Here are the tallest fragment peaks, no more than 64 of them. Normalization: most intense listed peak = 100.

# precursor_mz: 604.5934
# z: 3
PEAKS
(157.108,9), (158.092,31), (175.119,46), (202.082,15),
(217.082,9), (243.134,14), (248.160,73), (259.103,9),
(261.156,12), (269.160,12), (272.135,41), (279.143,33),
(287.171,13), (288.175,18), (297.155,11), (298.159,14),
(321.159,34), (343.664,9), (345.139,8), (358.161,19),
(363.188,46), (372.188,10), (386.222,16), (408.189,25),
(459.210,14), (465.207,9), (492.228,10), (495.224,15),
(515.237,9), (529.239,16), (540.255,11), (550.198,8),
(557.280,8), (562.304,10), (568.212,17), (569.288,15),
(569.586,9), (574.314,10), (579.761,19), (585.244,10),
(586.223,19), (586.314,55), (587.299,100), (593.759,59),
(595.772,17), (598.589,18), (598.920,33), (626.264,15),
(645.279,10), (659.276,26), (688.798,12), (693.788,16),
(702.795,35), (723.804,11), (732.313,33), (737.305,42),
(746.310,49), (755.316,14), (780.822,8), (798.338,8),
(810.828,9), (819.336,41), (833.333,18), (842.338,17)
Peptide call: RERDEENQEMSSC[Propionamide]K
Estimated probability: 90%
Formula: C68H114N24O30S2; Calculated mass: 1810.7574 Da; Error: +0.5 ppm; Intensity explained: 35%; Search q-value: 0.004; Protein: Nibrin (NBN, O60934); Location: 466-479; Taxon: Homo sapiens; Measured neutral mass: 1810.758 Da; Residues the ladder does not order: R1-D4, E6-N7
What each peak is:
b(4)++	279.143
y(2)+	321.159
b(5)++	343.664
y(3)+	408.189
b(7)++	465.207
y(4)+	495.224
b(8)++	529.239
b(4)-NH3+	540.255
b(4)+	557.280
b(9)-NH3++	585.244
b(9)++	593.759
parent-H2O+++	598.589
parent-NH3+++	598.920
y(5)+	626.264
b(10)++	659.276
b(11)-H2O++	693.788
b(11)++	702.795
b(12)++	746.310
b(6)-NH3+	798.338
y(13)-H2O++	819.336
b(13)++	833.333

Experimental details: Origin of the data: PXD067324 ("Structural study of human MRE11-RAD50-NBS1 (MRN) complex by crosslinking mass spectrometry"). Taxonomy: Homo sapiens. MRN (Expi293F) with 80 bp dsDNA, ATP and ATM crosslinked with BS3, SDS-PAGE, in-gel trypsin digestion, C18 StageTips; EASY-nLC 1200 55 cm C18 column, Orbitrap Exploris 480 DDA top10, stepped HCD; xiSEARCH crosslink search. Recorded for this sample: material: purified recombinant MRN complex with ATM and DNA; strain: Expi293F (expression host); treatment: BS3 crosslinking with 80 bp dsDNA, ATP and ATM; extract: in-gel trypsin digest. The protease used was trypsin. Which instrument? Orbitrap Exploris 480. These are deconvoluted peaks, so an ion of higher charge, the precursor included, can appear at its 1+ m/z.